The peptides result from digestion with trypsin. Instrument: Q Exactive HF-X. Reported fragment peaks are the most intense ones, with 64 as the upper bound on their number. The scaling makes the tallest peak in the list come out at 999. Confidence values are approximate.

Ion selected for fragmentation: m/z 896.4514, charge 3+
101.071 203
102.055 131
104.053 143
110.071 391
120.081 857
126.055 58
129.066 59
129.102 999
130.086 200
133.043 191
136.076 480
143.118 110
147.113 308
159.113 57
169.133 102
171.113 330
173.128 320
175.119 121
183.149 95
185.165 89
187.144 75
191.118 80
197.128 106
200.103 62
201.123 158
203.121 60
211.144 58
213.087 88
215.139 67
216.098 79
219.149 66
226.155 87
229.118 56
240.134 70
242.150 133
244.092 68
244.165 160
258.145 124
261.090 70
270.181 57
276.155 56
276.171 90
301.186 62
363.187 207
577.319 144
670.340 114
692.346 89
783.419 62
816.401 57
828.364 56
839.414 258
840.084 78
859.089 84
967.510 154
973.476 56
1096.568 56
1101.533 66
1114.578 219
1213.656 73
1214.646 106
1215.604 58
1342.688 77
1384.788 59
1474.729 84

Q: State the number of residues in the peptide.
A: Number of residues: 23.

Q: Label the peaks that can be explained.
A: 147.113: y1; 276.155: y2; 363.187: y3; 577.319: y5; 692.346: y6; 839.414: y7; 967.510: y8; 1114.578: y9; 1213.656: y10; 1342.688: y11; 171.113: b2; 242.150: b3; 973.476: b9; 1101.533: b10; 129.102: y1-H2O; 130.086: y1-NH3; 258.145: y2-H2O; 1096.568: y9-H2O; 143.118: a2; 129.066: GA internal; 173.128: IS-CO internal; 187.144: TL-CO internal; 197.128: TL-H2O internal; 201.123: IS internal; 215.139: TL internal; 216.098: NT internal; 229.118: EV internal; 261.090: ME internal; 276.171: FK internal; 101.071: imm. Q; 102.055: imm. E; 104.053: imm. M; 120.081: imm. F; 133.043: imm. C(cam)

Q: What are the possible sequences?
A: LGAC(+57.02)DNTLKQLMEVFKFDTISEK
ID confidence: 0.99

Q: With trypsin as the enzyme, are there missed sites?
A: 2, after K9 and K16.